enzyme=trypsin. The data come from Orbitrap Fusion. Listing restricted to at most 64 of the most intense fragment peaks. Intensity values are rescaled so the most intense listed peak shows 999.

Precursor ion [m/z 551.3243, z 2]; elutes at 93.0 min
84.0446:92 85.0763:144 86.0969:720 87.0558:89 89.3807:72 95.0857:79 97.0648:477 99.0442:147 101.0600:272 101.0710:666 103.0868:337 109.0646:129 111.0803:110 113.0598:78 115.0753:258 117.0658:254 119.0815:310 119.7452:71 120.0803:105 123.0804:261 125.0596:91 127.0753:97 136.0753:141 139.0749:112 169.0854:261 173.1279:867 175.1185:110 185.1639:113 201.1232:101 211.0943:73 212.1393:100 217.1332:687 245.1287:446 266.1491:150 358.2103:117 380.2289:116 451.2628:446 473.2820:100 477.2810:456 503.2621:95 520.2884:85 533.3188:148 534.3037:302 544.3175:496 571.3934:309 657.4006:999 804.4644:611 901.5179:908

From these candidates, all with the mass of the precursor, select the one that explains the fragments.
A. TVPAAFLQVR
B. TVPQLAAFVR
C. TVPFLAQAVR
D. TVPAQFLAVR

Select C (TVPFLAQAVR). Matched b and y ions stand at 5 for A, 5 for B, 8 for C and 5 for D.

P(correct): 99%
Assignments: 175.12 [y1], 473.28 [y4], 544.32 [y5], 657.40 [y6], 804.46 [y7], 901.52 [y8], 451.26 [y8++], 201.12 [b2], 173.13 [a2], 217.13 [PF-CO internal], 245.13 [PF internal], 358.21 [PFL internal], 84.04 [immonium Q-NH3], 86.10 [immonium L/I], 101.07 [immonium Q], 120.08 [immonium F]